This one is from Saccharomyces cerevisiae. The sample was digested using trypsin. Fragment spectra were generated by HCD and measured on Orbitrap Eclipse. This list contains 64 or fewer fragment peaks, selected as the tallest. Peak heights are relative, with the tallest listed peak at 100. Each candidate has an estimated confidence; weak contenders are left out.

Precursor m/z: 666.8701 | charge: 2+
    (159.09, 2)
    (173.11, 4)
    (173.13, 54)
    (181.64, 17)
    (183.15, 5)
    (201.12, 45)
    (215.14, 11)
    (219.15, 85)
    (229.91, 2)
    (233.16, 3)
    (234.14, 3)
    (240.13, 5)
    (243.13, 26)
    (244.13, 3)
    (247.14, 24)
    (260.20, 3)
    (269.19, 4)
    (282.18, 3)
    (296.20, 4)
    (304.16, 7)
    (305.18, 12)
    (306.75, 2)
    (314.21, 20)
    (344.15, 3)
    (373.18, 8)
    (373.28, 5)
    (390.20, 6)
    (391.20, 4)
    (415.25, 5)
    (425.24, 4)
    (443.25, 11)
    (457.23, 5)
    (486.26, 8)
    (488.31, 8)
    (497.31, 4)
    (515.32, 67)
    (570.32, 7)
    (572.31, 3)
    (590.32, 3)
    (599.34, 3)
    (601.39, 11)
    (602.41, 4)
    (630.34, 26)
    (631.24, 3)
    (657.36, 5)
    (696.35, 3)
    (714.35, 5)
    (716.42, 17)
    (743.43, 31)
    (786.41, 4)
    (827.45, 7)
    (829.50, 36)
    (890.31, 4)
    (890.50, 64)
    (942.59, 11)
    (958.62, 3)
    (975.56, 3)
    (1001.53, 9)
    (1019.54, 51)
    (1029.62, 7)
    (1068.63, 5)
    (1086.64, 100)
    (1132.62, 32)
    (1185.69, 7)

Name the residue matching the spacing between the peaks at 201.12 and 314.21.
Peak-to-peak difference 113.09; matches leucine or isoleucine (L/I), residue mass 113.08.

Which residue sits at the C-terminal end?
That is lysine (K).

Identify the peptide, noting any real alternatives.
SLLEFLDPIASK, secure

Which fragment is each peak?
173.13 is a2, 201.12 is b2, 215.14 is int. LE-CO, 234.14 is y2, 243.13 is int. LE, 282.18 is int. PIA, 296.20 is b3-H2O, 305.18 is y3, 314.21 is b3, 390.20 is int. LEF, 415.25 is a4, 425.24 is b4-H2O, 443.25 is b4, 497.31 is y5-H2O, 515.32 is y5, 572.31 is b5-H2O, 630.34 is y6, 743.43 is y7, 890.50 is y8, 1001.53 is y9-H2O, 1019.54 is y9, 1132.62 is y10

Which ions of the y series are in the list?
y2, y3, y5, y6, y7, y8, y9 and y10.

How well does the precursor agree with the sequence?
-6.0 ppm, based on a calculated m/z of 666.8741.

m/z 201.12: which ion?
Assignment for m/z 201.12: b2, i.e. the first 2 residues (SL), charge 1+.

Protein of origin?
Glycerophosphocholine acyltransferase 1 (GPC1, P48236), residues 21 to 32.